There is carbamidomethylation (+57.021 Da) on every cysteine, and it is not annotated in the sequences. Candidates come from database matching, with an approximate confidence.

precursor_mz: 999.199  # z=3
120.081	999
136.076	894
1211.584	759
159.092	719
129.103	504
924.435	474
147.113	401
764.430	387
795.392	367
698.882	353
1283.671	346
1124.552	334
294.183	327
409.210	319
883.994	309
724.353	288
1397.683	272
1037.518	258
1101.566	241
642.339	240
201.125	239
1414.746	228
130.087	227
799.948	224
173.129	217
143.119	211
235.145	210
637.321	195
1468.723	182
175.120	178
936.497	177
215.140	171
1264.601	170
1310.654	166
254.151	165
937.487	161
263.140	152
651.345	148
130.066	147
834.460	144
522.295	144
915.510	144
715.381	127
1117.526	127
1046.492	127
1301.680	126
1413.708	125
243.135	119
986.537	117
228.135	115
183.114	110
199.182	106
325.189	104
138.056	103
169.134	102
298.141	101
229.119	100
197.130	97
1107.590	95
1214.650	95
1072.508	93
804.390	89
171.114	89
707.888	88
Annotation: 120.081 is immonium F | 129.103 is y1-H2O | 130.087 is y1-NH3 | 136.076 is immonium Y | 143.119 is VA-CO internal | 147.113 is y1 | 171.114 is VA internal | 173.129 is TV-CO internal | 183.114 is TV-H2O internal | 197.130 is LT-H2O internal | 201.125 is TV internal | 215.140 is LT internal | 228.135 is NL internal | 229.119 is DL internal | 235.145 is a2 | 243.135 is LE internal | 263.140 is b2 | 294.183 is y2 | 325.189 is PNL internal | 409.210 is y3 | 522.295 is y4 | 637.321 is y5 | 715.381 is b7 | 724.353 is y6 | 795.392 is y7 | 924.435 is y8 | 986.537 is b10 | 1037.518 is y9 | 1101.566 is b11 | 1124.552 is y10 | 1211.584 is y11 | 1214.650 is b12 | 1283.671 is b13-H2O | 1301.680 is b13 | 1310.654 is y12 | 1397.683 is y13 | 1468.723 is y14
Best match: YVAGPNLTVADLSLIASVSSLEASDIDFK (99%)
Calculated monoisotopic mass: 2994.5437 Da
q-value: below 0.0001
Source protein: Glutathione S-transferase delta (GST delta, Q60GK5)
Species: Bombyx mori

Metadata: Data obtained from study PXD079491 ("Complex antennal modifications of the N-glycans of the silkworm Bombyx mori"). The sample originates from Bombyx mori. Sample details: extract: HILIC glycopeptide enrichment, trypsin in-solution digest. Enzymatic digestion was performed using trypsin. Which instrument and fragmentation? Q Exactive HF and HCD.